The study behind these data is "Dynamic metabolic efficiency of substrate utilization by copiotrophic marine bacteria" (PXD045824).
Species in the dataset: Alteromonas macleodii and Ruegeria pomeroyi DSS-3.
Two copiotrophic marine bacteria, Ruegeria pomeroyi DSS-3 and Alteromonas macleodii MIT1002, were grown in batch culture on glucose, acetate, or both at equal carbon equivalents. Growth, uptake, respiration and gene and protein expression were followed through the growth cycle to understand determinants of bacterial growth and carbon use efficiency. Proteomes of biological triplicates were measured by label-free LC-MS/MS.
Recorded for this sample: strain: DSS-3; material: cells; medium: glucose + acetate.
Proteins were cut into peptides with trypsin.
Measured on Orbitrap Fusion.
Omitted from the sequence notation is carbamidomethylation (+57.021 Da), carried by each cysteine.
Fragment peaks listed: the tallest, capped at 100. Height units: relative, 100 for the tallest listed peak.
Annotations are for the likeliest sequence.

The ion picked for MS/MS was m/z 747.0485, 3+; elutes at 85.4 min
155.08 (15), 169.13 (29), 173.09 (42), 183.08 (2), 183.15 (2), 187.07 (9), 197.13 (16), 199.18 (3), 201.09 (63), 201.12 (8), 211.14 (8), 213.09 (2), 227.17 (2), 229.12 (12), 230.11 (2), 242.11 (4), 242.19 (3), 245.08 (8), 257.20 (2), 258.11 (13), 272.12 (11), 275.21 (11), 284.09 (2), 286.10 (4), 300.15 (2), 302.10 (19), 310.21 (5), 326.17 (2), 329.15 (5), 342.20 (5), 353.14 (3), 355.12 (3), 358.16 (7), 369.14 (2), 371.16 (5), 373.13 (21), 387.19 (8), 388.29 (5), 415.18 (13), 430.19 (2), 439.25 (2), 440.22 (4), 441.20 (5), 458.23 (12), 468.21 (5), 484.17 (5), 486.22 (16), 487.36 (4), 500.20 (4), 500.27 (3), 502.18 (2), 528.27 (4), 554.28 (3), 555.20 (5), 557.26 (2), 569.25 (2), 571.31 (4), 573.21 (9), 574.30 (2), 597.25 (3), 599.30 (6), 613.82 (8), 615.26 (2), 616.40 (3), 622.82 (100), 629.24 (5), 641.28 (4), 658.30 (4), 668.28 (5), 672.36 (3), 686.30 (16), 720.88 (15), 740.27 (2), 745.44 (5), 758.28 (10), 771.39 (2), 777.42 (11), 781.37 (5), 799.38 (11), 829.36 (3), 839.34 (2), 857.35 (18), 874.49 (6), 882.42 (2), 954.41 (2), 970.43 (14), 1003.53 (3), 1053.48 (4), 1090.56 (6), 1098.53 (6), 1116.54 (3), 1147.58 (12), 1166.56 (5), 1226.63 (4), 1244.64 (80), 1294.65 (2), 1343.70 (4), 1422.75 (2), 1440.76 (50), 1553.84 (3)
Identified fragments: 275.21 [y2], 388.29 [y3], 487.36 [y4], 616.40 [y5], 745.44 [y6], 874.49 [y7], 1003.53 [y8], 1090.56 [y9], 1147.58 [y10], 574.30 [y10²⁺], 1244.64 [y11], 622.82 [y11²⁺], 1343.70 [y12], 672.36 [y12²⁺], 1440.76 [y13], 720.88 [y13²⁺], 1553.84 [y14], 777.42 [y14²⁺], 201.09 [b2], 272.12 [b3], 329.15 [b4], 573.21 [b6], 686.30 [b7], 799.38 [b8], 257.20 [y2-H2O], 1226.63 [y11-H2O], 613.82 [y11-H2O²⁺], 1422.75 [y13-H2O], 183.08 [b2-H2O], 555.20 [b6-H2O], 668.28 [b7-H2O], 781.37 [b8-H2O], 173.09 [a2], 658.30 [a7], 771.39 [a8], 155.08 [int(PG)], 169.13 [int(PV-CO)], 183.15 [int(IP-CO)], 187.07 [int(GE)], 197.13 [int(PV)], 199.18 [int(II-CO)], 201.12 [int(DI-CO)], 211.14 [int(IP)], 227.17 [int(II)], 229.12 [int(DI)], 242.11 [int(PGS)], 242.19 [int(IK)], 245.08 [int(ED)], 258.11 [int(EAG)], 284.09 [int(GED-H2O)], 302.10 [int(GED)], 310.21 [int(IPV)], 342.20 [int(DII)], 358.16 [int(EDI)], 371.16 [int(PGSE)], 373.13 [int(AGED)], 415.18 [int(GEDI)], 439.25 [int(DIIP)], 500.20 [int(PGSEE)], 629.24 [int(PGSEEE)]
Proposed peptide: AEAGEDIIPVPGSEEEEVIKK 0.99
Monoisotopic mass: 2238.1267 Da
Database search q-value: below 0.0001
Protein: Adenosylhomocysteinase (ahcY, Q5LLR0)
Species: Ruegeria pomeroyi
Precursor neutral mass: 2238.124 Da
Order not shown by the fragments: A1-E2, E5-D6